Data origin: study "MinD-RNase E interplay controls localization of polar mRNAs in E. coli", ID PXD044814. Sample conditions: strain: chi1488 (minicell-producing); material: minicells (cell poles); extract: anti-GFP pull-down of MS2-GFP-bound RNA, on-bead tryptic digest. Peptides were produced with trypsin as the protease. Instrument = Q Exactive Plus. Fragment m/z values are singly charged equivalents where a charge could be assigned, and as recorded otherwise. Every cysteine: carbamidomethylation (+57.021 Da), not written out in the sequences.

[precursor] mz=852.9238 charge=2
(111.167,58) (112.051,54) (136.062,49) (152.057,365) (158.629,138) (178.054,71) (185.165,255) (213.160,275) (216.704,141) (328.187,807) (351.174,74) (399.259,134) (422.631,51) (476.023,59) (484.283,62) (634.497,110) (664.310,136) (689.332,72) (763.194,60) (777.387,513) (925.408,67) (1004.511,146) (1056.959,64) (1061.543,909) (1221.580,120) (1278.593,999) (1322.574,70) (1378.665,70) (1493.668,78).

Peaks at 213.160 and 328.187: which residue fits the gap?
The residue mass of aspartate (D) is 115.027, which matches the gap of 115.027.

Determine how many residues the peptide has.
The peptide is 17 residues long.

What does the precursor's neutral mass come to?
Mass (neutral) 1703.833 Da, computed as (m/z − 1.00728) × 2.

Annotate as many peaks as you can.
m/z 185.165: a2
m/z 213.160: b2
m/z 328.187: b3
m/z 484.283: b5
m/z 664.310: y6
m/z 689.332: y14(2+)
m/z 777.387: y7
m/z 1004.511: y10
m/z 1061.543: y11
m/z 1221.580: y12
m/z 1278.593: y13

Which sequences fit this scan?
VLDVGCGGGILAESMAR
Probability correct: 0.99

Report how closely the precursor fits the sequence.
Referenced to the computed m/z of 852.9240, the error is -0.3 ppm.

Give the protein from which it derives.
Ubiquinone biosynthesis O-methyltransferase (ubiG, Q8XE29), residues 60 to 76.

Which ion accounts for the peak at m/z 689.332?
The ion at m/z 689.332 is y14(2+), corresponding to the last 14 residues (VGCGGGILAESMAR), charge 2+.

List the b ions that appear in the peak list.
b2, b3 and b5.